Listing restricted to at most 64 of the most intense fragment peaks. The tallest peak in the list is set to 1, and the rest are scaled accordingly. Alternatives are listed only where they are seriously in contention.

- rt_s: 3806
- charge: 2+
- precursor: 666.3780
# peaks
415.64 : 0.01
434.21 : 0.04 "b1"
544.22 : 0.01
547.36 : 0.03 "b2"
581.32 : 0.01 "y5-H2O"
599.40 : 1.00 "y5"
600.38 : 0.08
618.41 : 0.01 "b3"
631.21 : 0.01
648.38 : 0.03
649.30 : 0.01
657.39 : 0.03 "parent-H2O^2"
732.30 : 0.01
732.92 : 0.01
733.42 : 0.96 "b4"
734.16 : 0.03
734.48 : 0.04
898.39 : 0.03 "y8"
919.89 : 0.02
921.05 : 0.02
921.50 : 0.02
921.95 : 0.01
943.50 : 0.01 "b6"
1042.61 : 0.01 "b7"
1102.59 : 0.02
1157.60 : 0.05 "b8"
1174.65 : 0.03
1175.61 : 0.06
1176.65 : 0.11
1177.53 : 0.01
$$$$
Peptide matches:
1. (+304.21)-EIADPLVDR, 99%
Modified residues: a TMTpro tag on the N-terminus; Molecular formula: C52[13C]7H99N13[15N]2O19; Monoisotopic mass: 1330.7417 Da; Explained intensity: 80%; Backbone bonds with an ion: 7 of 8; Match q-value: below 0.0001; Organism: Streptomyces formicae; Measured neutral mass: 1330.741 Da

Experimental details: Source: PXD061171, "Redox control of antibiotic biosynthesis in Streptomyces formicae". The biological material was derived from Streptomyces formicae. Sample details: material: whole-cell biomass; medium: SFM agar; time: 5 days growth. The proteins underwent trypsin digestion. Acquisition details: instrument Orbitrap Eclipse, fragmentation CID. Expect fragment mass errors of up to 0.5 m/z.